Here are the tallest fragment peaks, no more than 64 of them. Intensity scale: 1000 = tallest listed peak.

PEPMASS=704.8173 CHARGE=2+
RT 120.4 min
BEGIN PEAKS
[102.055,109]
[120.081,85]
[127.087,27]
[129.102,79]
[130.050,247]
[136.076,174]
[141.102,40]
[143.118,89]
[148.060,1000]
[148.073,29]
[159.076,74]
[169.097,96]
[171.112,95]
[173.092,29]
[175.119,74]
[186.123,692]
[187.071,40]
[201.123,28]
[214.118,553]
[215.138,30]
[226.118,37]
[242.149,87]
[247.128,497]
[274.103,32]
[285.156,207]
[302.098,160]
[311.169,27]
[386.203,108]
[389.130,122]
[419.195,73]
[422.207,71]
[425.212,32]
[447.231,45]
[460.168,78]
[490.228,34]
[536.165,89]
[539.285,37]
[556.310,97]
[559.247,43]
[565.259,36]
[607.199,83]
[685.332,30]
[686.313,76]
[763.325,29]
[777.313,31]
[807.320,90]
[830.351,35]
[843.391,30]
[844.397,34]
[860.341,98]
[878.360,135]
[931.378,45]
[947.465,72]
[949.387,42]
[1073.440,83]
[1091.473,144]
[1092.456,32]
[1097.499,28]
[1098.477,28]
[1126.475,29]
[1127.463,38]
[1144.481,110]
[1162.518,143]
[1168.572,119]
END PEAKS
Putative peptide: NVATGLM[+15.9949]SADDAVE
Match confidence: 99%
Mods: oxidation on M7; Elemental formula: C56H93N15O25S; Mass error: +0.9 ppm; Explained intensity: 64%; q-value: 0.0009; Neutral mass: 1407.620 Da; Specificity: one end was not made by the enzyme; Order taken from the database: N1-V2, G5-L6, M7-D11
Peak labels:
102.055: imm(E)
130.050: y1-H2O
143.118: VA-CO internal
148.060: y1
159.076: TG internal
171.112: VA internal
173.092: AT internal
186.123: a2
187.071: AD internal
214.118: b2
247.128: y2
274.103: SAD internal
285.156: b3
302.098: ADD internal
386.203: b4
389.130: SADD internal
419.195: TGLM[+15.9949] internal
425.212: b5-H2O
539.285: b6-NH3
556.310: b6
685.332: b7-H2O
686.313: b7-NH3
1091.473: b11

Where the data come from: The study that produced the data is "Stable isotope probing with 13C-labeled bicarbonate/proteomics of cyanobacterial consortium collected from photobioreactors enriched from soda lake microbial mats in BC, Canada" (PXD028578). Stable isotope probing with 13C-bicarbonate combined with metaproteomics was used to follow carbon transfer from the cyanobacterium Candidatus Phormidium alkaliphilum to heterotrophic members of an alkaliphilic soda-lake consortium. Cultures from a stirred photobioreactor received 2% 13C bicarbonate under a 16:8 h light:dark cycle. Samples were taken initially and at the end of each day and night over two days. Recorded for this sample: organism: cyanobacterial consortium (Candidatus Phormidium alkaliphilum with heterotrophic bacteria); material: cell pellet; treatment: 13C-bicarbonate (2% 13C); setting: stirred photobioreactor, 16:8 h light:dark. The protein sample was treated with trypsin for digestion. Recorded with HCD fragmentation (instrument: Q Exactive).